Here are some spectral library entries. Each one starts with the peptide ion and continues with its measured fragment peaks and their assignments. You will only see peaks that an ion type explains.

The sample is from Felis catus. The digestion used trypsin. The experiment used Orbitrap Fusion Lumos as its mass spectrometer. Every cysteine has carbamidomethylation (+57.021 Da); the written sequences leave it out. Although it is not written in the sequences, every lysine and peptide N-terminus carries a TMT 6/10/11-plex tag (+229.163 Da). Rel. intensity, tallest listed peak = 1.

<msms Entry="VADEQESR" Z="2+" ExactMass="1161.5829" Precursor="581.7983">
<masses>158.092 175.118 230.169 245.124 262.150 301.243 329.238 400.275 515.301 519.251 572.789 573.284 630.283 644.343 648.294 763.318 772.400 834.358 873.449 901.443</masses>
<heights>0.170 0.595 1.000 0.104 0.714 0.156 0.262 0.133 0.680 0.160 0.266 0.122 0.099 0.376 0.662 0.094 0.294 0.360 0.202 0.649</heights>
<assignment>"y_1-17" "y_1" "cleaved tag" "y_2-17" "y_2" "a_1" "b_1" "b_2" "b_3" "y_4" "parent-18^2" "parent-17^2" "y_5-18" "b_4" "y_5" "y_6" "b_5" "y_7" "a_6" "b_6"</assignment>
</msms>
Chance of being right: 99%

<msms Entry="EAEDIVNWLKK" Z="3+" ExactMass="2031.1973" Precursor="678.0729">
<masses>159.091 230.169 331.218 359.212 376.275 423.812 430.251 516.851 559.293 565.363 573.873 623.407 672.069 672.398 674.319 679.949 733.533 737.463 787.403 801.985 802.484 828.975 837.501 846.615 886.471 1000.513 1032.697 1146.747 1186.590</masses>
<heights>0.224 0.774 0.111 0.237 0.550 0.088 0.107 0.262 0.176 0.143 0.278 0.195 0.136 0.400 1.000 0.343 0.240 0.100 0.456 0.130 0.237 0.195 0.314 0.282 0.268 0.393 0.188 0.193 0.125</heights>
<assignment>"imm W" "cleaved tag" "a_1" "b_1" "y_1" "y_3^2" "b_2" "y_4^2" "b_3" "y_5-17^2" "y_5^2" "y_6^2" "parent-18^3" "parent-17^3" "b_4" "y_7^2" "y_2" "y_8^2" "b_5" "y_9^2" "y_9^2 13C" "b_10^2" "y_10^2" "y_3" "b_6" "b_7" "y_4" "y_5" "b_8"</assignment>
</msms>
Chance of being right: 99%

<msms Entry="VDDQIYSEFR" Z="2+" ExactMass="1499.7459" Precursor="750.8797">
<masses>120.080 136.075 158.093 175.118 230.169 301.243 305.159 322.187 329.238 444.266 559.292 687.349 741.871 800.434 942.466 963.496 1050.530 1057.491 1172.526 1179.565</masses>
<heights>0.209 0.223 0.087 0.415 1.000 0.118 0.102 0.576 0.109 0.197 0.537 0.335 0.172 0.322 0.394 0.297 0.190 0.219 0.233 0.270</heights>
<assignment>"imm F" "imm Y" "y_1-17" "y_1" "cleaved tag" "a_1" "y_2-17" "y_2" "b_1" "b_2" "b_3" "b_4" "parent-18^2" "b_5" "y_7" "b_6" "b_7" "y_8" "y_9" "b_8"</assignment>
</msms>
Chance of being right: 99%